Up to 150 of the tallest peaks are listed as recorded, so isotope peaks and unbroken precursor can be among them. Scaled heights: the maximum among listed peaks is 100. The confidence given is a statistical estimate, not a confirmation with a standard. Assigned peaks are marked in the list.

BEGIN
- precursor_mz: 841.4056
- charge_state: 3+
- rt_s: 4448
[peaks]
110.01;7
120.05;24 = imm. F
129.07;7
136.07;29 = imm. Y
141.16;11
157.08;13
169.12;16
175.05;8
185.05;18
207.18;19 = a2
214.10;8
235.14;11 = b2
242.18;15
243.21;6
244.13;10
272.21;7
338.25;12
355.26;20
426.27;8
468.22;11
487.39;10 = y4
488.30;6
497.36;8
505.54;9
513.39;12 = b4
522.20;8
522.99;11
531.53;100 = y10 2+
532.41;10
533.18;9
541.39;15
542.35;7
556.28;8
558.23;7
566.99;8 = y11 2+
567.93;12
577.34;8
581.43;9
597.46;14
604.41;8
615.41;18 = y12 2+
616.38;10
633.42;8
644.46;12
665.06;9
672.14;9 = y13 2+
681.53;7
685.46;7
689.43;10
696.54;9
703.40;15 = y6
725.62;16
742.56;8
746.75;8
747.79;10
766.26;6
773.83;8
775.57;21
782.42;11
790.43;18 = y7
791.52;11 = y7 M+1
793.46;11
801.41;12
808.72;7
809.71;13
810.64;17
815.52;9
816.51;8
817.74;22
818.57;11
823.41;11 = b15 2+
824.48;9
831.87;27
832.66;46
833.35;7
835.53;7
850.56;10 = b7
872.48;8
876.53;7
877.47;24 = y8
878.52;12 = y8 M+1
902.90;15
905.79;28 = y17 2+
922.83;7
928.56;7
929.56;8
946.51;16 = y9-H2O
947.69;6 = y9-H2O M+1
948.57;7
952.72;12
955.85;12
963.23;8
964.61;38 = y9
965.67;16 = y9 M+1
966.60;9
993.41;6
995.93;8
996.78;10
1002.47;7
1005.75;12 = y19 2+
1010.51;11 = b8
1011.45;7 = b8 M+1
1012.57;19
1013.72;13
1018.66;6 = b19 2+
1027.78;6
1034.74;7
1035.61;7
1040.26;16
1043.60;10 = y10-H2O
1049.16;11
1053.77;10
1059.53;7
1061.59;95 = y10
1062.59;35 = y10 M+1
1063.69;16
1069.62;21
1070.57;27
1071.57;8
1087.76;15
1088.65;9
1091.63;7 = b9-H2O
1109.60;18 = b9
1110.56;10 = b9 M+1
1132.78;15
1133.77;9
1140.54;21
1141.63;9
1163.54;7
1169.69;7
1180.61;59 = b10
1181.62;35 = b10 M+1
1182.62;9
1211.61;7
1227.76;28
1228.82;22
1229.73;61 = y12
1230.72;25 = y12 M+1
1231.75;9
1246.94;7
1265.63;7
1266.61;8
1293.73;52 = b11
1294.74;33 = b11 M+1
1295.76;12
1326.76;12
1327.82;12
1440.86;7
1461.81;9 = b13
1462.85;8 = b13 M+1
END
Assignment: SFYDSIHC[Carbamidomethyl]VALPAPSSSSEALQR, 99%
PTMs: carbamidomethylation on C8 | Mass error: +1.7 ppm | Backbone bonds with an ion: 15 of 22 | Protein: Guanylate-binding protein, N-terminal domain-containing protein (TGME49_304990, A0A125YQM6) | Taxon: Toxoplasma gondii | Measured neutral mass: 2521.195 Da | Residues the ladder does not order: S1-F2, Y3-D4, S5-I6, S18-E19, A20-R23

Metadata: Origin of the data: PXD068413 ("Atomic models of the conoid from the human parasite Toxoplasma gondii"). The sample was taken from Toxoplasma gondii. Enzyme: trypsin. Acquired on Orbitrap Eclipse. Fragment tolerance: 0.5 m/z.